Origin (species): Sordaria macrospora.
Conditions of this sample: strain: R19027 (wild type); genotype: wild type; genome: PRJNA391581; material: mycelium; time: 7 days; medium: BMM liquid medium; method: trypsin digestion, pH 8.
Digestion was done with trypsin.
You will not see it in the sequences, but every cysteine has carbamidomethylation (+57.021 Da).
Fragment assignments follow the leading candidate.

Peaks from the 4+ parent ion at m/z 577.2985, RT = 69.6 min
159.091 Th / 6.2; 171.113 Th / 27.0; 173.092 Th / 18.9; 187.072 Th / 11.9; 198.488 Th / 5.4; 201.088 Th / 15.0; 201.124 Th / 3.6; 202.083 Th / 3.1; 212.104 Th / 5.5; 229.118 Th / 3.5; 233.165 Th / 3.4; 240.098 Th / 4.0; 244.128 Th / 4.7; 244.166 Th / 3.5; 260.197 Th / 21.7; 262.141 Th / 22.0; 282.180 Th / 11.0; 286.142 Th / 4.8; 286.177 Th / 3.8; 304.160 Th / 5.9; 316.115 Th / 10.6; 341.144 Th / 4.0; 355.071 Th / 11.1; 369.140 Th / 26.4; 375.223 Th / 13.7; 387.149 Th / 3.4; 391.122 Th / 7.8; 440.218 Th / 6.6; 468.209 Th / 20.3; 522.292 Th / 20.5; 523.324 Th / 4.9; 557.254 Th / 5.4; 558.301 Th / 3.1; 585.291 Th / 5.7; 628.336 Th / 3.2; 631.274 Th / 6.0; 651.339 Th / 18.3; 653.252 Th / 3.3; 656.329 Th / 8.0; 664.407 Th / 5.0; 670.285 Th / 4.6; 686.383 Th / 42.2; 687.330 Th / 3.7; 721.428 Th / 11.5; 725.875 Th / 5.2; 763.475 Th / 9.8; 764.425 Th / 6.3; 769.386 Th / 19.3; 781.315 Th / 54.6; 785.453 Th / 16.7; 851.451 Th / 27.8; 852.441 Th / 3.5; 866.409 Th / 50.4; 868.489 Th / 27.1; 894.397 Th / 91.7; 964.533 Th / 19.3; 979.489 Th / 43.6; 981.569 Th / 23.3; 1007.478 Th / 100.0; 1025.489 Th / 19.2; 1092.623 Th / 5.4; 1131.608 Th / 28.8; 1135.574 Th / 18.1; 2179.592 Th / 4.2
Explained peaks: 262.141 is y2 +DK, 375.223 is y3 +L, 522.292 is y4 +F, 651.339 is y5 +E, 764.425 is y6 +L, 851.451 is y7 +S, 964.533 is y8 +L, 1092.623 is y9 +K, 725.875 is y12^2 +NED, 769.386 is y13^2 +S, 171.113 is b2 +AV, 585.291 is b6, 656.329 is b7 +A, 244.128 is y2-18, 852.441 is y15-18^2, 286.142 is int VGE, 316.115 is int GEE, 387.149 is int GEEA
Proposed peptide: AVVGEEALSNEDKLSLEFLDK
Posterior probability: 0.99
Also possible: none
Molecular formula: C101H164N24O37 | Theoretical neutral mass: 2305.1689 Da | Share of listed intensity explained: 22% | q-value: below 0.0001 | Source protein: Vacuolar proton pump subunit B (SMACR_06242, A0A8S8ZRD6) | Protein positions: 412-432 | Measured neutral mass: 2305.165 Da | Order taken from the database: A1-V2, V3-E6, N10-D12, D20-K21